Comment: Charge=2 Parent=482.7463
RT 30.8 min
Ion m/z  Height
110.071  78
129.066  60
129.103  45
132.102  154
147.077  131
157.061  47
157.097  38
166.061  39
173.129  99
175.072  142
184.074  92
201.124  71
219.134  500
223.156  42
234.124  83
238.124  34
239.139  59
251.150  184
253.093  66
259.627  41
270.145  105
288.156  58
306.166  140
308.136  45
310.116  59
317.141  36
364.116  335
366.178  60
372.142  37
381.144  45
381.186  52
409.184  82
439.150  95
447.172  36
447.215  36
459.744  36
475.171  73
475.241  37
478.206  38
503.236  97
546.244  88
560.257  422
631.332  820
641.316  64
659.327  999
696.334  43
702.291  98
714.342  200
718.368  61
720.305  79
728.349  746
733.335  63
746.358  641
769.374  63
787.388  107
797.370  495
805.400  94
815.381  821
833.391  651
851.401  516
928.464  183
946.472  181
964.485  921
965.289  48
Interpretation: LHDHGVSSL (prob. 99%)
Mods: none
Formula: C41H65N13O14
Monoisotopic mass: 963.4774 Da
Intensity explained: 77%
Cleavages seen: 8 of 8
Protein match: TIP41-like protein (TIPRL, O75663)
Protein positions: 160-168
Protein's organism: Homo sapiens
Neutral mass: 963.478 Da
Ion assignments: 132.102 [y1 +L], 219.134 [y2 +S], 306.166 [y3 +S], 714.342 [y7], 851.401 [y8 +H], 251.150 [b2 +LH], 366.178 [b3 +D], 503.236 [b4 +H], 560.257 [b5 +G], 659.327 [b6 +V], 746.358 [b7 +S], 833.391 [b8 +S], 201.124 [y2-H2O], 288.156 [y3-H2O], 696.334 [y7-H2O], 641.316 [b6-H2O], 728.349 [b7-H2O], 815.381 [b8-H2O], 223.156 [a2], 475.241 [a4], 631.332 [a6], 718.368 [a7], 805.400 [a8], 964.485 [precursor], 129.103 [GV-CO internal], 147.077 [SS-CO internal], 157.061 [SS-H2O internal], 157.097 [GV internal], 175.072 [SS internal], 253.093 [HD internal], 310.116 [DHG internal], 381.186 [HGVS internal], 409.184 [DHGV internal], 447.172 [HDHG internal], 110.071 [imm(H)]

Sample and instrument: The sample analysed here came from Homo sapiens. Sample conditions: material: primary tumor tissue (colon); clinical group: colorectal adenocarcinoma; extract: HLA class I peptides (W6/32 immunoprecipitation). These are peptides measured without any protease digest. Acquisition instrument: Orbitrap Ascend.